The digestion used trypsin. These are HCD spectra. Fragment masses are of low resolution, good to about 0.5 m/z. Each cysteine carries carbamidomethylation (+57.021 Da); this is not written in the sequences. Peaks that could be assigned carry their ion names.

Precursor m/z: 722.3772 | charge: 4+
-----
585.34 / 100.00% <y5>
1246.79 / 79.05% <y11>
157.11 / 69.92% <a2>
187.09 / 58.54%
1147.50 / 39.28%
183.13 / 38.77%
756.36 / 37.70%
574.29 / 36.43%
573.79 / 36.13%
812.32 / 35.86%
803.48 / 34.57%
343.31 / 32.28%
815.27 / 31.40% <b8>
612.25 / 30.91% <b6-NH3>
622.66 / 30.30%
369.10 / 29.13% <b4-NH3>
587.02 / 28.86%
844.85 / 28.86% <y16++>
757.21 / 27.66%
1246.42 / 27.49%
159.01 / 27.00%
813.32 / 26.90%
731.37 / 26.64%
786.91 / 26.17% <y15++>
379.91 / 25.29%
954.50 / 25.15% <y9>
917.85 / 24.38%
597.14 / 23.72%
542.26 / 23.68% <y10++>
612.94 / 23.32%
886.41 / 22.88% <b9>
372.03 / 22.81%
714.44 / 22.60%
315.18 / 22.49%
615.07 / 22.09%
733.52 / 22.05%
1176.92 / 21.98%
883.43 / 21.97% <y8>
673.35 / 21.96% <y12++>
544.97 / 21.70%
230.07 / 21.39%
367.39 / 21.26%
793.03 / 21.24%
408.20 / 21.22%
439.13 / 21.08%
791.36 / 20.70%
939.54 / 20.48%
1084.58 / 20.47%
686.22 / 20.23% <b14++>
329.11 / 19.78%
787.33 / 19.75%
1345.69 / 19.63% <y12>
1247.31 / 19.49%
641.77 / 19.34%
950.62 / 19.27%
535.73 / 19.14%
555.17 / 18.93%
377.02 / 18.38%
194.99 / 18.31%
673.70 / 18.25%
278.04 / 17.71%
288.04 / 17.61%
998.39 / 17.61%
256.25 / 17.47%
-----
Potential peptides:
* AISNNEADAVTLDGGLVYEAGLKPNNLK: probable, 90%
PTMs: none
Backbone bonds with an ion: 11 of 27
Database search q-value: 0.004